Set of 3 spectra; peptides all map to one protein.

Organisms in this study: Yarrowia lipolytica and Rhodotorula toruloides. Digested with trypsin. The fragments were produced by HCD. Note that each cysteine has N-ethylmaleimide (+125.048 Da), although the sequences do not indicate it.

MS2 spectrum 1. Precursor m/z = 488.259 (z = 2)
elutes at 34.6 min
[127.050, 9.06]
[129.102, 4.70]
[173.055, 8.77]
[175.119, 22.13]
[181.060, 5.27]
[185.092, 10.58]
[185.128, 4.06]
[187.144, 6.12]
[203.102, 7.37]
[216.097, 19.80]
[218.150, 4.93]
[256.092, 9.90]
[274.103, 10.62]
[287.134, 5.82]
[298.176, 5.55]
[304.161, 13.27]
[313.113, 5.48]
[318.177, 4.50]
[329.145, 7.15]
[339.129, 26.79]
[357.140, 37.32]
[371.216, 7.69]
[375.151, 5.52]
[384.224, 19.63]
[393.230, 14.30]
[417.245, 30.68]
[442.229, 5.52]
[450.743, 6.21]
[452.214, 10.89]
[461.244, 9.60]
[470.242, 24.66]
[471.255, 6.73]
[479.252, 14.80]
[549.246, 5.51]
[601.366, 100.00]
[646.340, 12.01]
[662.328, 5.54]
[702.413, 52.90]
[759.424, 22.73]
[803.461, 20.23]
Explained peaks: 175.119 (y1 +R), 304.161 (y2 +E), 417.245 (y3 +I), 601.366 (y5 +IA), 702.413 (y6 +T), 803.461 (y7 +T), 173.055 (b2 +GD), 274.103 (b3 +T), 375.151 (b4 +T), 287.134 (y2-NH3), 471.255 (y4-NH3), 393.230 (y7-H2O²⁺), 450.743 (y8-H2O²⁺), 256.092 (b3-H2O), 357.140 (b4-H2O), 479.252 (precursor-H2O²⁺), 185.092 (internal-TT-H2O), 185.128 (internal-IA), 203.102 (internal-TT)
ID: GDTTIAIER
Conf.: confident, 99%

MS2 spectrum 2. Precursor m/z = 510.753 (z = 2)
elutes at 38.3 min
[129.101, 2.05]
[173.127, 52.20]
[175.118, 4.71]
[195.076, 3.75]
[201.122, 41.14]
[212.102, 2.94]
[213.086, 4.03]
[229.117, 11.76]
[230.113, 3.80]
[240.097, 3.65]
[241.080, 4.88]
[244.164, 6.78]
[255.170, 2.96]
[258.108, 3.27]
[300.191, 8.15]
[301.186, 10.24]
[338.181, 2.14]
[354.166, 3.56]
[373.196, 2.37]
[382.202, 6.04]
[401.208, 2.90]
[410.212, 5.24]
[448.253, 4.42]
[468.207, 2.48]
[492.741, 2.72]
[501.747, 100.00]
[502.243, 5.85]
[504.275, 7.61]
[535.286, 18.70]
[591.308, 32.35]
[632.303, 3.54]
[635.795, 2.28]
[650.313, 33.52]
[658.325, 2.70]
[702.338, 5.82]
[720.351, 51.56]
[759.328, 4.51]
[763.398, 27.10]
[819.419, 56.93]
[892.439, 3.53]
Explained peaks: 244.164 (y2 +PK), 301.186 (y3 +G), 448.253 (y4 +F), 535.286 (y5 +S), 650.313 (y6 +D), 763.398 (y7 +L), 382.202 (y7²⁺), 892.439 (y8 +E), 258.108 (b2 +QE), 129.101 (y1-H2O), 632.303 (y6-H2O), 373.196 (y7-H2O²⁺), 240.097 (b2-H2O), 241.080 (b2-NH3), 354.166 (b3-NH3), 468.207 (b4-H2O), 759.328 (b7-H2O), 230.113 (a2), 501.747 (precursor-H2O²⁺), 502.243 (precursor-NH3²⁺), 201.122 (internal-LD-CO), 229.117 (internal-LD)
ID: QELDSFGPK
Conf.: confident, 99%

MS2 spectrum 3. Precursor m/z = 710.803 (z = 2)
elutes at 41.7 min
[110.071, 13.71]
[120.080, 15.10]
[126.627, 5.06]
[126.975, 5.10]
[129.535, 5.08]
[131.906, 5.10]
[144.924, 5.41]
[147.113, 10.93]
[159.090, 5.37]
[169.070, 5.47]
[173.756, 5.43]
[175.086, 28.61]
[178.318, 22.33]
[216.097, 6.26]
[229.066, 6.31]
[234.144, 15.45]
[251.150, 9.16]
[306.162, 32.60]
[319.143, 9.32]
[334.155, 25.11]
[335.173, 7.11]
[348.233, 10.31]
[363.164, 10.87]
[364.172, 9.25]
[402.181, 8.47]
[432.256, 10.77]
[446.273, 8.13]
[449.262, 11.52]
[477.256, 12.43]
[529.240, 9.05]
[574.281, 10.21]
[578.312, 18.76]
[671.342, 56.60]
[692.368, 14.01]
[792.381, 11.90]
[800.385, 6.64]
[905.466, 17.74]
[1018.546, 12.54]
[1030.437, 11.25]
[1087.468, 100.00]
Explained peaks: 147.113 (y1 +K), 574.281 (y5), 671.342 (y6 +P), 800.385 (y7 +E), 1030.437 (y9 +DD), 1087.468 (y10 +G), 334.155 (b2 +FW), 306.162 (a2), 120.080 (imm(F)), 159.090 (imm(W))
ID: FWGDDEPPSENK
Conf.: confident, 99%

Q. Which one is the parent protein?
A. Midasin (FGENESH: predicted gene_6.433, A0A0K3CGH4, Rhodotorula toruloides).